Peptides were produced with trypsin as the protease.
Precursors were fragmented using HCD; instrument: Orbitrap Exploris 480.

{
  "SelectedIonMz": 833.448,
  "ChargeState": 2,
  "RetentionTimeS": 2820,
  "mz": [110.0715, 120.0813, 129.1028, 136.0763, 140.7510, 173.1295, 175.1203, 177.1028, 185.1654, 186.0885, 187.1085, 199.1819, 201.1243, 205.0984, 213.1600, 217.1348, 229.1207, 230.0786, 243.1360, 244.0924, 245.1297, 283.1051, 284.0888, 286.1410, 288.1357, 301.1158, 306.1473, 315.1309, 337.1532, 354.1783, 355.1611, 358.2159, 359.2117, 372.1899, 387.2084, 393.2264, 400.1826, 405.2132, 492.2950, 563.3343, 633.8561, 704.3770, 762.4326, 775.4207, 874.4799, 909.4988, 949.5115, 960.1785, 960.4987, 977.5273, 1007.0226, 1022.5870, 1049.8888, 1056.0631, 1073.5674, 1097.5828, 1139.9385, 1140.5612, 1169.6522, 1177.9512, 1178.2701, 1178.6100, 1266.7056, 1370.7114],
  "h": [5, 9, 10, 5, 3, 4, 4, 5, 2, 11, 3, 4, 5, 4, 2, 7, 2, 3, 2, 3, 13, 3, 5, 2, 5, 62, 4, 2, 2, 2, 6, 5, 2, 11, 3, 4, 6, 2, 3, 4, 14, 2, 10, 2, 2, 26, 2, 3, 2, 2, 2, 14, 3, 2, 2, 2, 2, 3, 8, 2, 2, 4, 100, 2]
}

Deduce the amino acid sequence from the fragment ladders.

Taking the precursor at m/z 833.448 with its charge of 2+, we get a neutral mass of 1664.881 Da.

y ladder, read from the C-terminal end, beginning with water plus a proton (19.018):
y1 175.1203: +156.1025 = R
y3 393.2264: +218.1061 = possibly A + F
y4 492.2950: +99.0686 = V
y5 563.3343: +71.0393 = A
y7 762.4326: +199.0983 = possibly A + Q
y8 909.4988: +147.0662 = F
y9 1022.5870: +113.0882 = L/I
y10 1169.6522: +147.0652 = F
y11 1266.7056: +97.0534 = P
MH+ minus the last y ion: 399.18 = unidentified residues

b series (read from the N-terminus; start 1.007, a proton):
b2 186.0885: +185.0812 = possibly A + N, or G + Q
b3 301.1158: +115.0273 = D
b4 400.1826: +99.0668 = V

Sequence with mass gaps: (185.0812 Da)DVPFLF(199.0983 Da)AV(218.1061 Da)R. L stands for leucine or isoleucine, which have the same mass.

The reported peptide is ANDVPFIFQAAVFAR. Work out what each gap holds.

185.0812: AN, 185.080 by calculation
199.0983: QA, 199.096 by calculation
218.1061: FA, 218.106 by calculation
Calculated mass 1664.867 Da; observed 1664.881 Da.

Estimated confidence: confident, 99%
Peak annotations: [(1266.7056, "y11"), (301.1158, "b3"), (909.4988, "y8"), (1022.5870, "y9"), (633.8561, "y11++"), (245.1297, "int. PF"), (186.0885, "b2"), (372.1899, "a4"), (762.4326, "y7"), (120.0813, "imm F"), (1169.6522, "y10"), (217.1348, "int. PF-CO"), (400.1826, "b4"), (284.0888, "b3-NH3"), (358.2159, "int. PFI"), (393.2264, "y3"), (563.3343, "y5"), (175.1203, "y1"), (230.0786, "int. ND"), (492.2950, "y4"), (283.1051, "b3-H2O"), (704.3770, "int. PFIFQA")]